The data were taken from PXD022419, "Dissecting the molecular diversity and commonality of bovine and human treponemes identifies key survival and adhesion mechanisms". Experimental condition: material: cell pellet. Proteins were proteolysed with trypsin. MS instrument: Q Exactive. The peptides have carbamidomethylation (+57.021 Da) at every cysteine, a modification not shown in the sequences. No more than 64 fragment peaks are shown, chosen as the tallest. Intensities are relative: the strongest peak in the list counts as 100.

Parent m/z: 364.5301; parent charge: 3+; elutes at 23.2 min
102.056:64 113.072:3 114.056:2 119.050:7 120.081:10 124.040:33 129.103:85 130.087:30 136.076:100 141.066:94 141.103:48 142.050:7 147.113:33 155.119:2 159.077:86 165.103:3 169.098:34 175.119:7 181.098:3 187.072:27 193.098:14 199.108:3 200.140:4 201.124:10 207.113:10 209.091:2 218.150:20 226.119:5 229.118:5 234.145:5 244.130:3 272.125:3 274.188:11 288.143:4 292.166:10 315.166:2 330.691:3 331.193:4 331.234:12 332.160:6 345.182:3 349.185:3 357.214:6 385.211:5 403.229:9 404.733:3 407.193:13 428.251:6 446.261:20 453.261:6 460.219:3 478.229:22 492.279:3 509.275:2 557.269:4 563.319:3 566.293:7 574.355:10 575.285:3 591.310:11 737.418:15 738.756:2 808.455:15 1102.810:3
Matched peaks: [(136.08, "imm Y"), (159.08, "a2"), (129.10, "y1-H2O"), (102.06, "imm E"), (147.11, "y1"), (130.09, "y1-NH3"), (187.07, "b2"), (478.23, "int. AYKD"), (218.15, "y2"), (446.26, "y4"), (808.46, "y7"), (737.42, "y6"), (407.19, "int. YKD"), (331.23, "y3"), (201.12, "y2-NH3"), (574.36, "y5"), (357.21, "int. KDI"), (332.16, "int. PAY"), (428.25, "y4-H2O"), (453.26, "y8++"), (200.14, "y2-H2O"), (575.29, "int. PAYKD"), (404.73, "y7++")]
Putative peptide: GEPAYKDIAK
Estimated probability: 99%
Calculated monoisotopic mass: 1090.5659 Da
Mass error: +2.4 ppm
Intensity explained: 60%
From protein: Cytoplasmic filament protein A (HMPREF9195_01618, A0AA87TEN0)
Residues: 459-468
Order not shown by the fragments: G1-E2